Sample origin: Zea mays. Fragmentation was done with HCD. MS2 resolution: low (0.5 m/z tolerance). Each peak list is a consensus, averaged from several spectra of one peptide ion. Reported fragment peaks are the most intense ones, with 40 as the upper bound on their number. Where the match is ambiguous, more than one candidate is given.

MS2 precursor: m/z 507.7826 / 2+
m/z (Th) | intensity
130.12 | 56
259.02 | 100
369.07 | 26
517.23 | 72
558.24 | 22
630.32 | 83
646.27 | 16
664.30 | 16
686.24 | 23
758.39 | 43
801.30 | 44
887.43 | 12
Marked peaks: y1-NH3 130.12; y5²⁺ 259.02; y5 517.23; y6 630.32; y8 758.39
Best candidate: QGAGALTTPAK [90%]
Mods: none | Molecular formula: C43H75N13O15 | Calculated mass: 1013.5506 Da | Share of listed intensity explained: 69% | Cleavages seen: 3 of 10 | Residues whose order the peaks leave open: Q1-A3, G4-A5, T7-K11